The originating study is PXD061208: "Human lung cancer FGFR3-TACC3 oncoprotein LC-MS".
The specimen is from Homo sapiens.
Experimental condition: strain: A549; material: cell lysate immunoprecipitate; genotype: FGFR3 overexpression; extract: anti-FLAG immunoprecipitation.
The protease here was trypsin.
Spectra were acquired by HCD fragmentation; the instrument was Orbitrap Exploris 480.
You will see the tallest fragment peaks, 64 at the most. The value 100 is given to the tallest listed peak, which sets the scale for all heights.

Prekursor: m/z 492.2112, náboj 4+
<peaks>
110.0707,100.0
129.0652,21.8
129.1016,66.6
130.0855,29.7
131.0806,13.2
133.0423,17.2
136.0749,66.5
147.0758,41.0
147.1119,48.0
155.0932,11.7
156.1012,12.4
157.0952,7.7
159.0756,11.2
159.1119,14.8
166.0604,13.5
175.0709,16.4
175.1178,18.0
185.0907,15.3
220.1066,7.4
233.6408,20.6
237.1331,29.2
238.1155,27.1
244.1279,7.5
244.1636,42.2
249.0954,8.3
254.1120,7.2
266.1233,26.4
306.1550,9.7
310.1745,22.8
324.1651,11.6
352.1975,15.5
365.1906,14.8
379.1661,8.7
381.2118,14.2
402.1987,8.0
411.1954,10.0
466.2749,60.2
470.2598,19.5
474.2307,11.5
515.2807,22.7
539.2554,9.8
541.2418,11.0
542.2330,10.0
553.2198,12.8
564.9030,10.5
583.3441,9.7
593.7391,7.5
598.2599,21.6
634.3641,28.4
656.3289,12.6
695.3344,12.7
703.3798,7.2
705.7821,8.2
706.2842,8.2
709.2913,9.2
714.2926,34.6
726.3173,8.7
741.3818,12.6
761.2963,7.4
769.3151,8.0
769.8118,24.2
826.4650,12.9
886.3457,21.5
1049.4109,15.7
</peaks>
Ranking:
1. SSVHQPGSHYC[Carbamidomethyl]QGC[Carbamidomethyl]AYK: near certain, 99%
Error: -5.1 ppm; Bond coverage: 13 of 16; Organism: Homo sapiens; Neutral mass: 1964.816 Da
Peak labels:
<peaks>
110.0707,100.0 imm. H
129.0652,21.8 ?
129.1016,66.6 y1-H2O
130.0855,29.7 y1-NH3
131.0806,13.2 ?
133.0423,17.2 imm. C(cam)
136.0749,66.5 imm. Y
147.0758,41.0 a2
147.1119,48.0 y1
155.0932,11.7 ?
156.1012,12.4 ?
157.0952,7.7 ?
159.0756,11.2 ?
159.1119,14.8 ?
166.0604,13.5 ?
175.0709,16.4 b2
175.1178,18.0 ?
185.0907,15.3 ?
220.1066,7.4 ?
233.6408,20.6 ?
237.1331,29.2 VH internal
238.1155,27.1 ?
244.1279,7.5 ?
244.1636,42.2 ?
249.0954,8.3 ?
254.1120,7.2 ?
266.1233,26.4 HQ internal
306.1550,9.7 SVH-H2O internal
310.1745,22.8 y2
324.1651,11.6 SVH internal
352.1975,15.5 ?
365.1906,14.8 VHQ internal
379.1661,8.7 ?
381.2118,14.2 y3
402.1987,8.0 ?
411.1954,10.0 b4
466.2749,60.2 ?
470.2598,19.5 ?
474.2307,11.5 ?
515.2807,22.7 ?
539.2554,9.8 b5
541.2418,11.0 y4
542.2330,10.0 PGSHY internal
553.2198,12.8 ?
564.9030,10.5 y14+++
583.3441,9.7 ?
593.7391,7.5 y9++
598.2599,21.6 y5
634.3641,28.4 ?
656.3289,12.6 ?
695.3344,12.7 ?
703.3798,7.2 ?
705.7821,8.2 y12-NH3++
706.2842,8.2 y12-NH3++ M+1
709.2913,9.2 y6-NH3
714.2926,34.6 y12++
726.3173,8.7 y6
741.3818,12.6 ?
761.2963,7.4 ?
769.3151,8.0 y13-H2O++
769.8118,24.2 y13-NH3++
826.4650,12.9 ?
886.3457,21.5 y7
1049.4109,15.7 y8
</peaks>
Likely also present: SADKIPEPK, 2+, precursor 492.77. Ions: b2 159.0756, y2 244.1636, b4 402.1987, y4 470.2598, b5 515.2807, y5 583.3441, y7 826.4650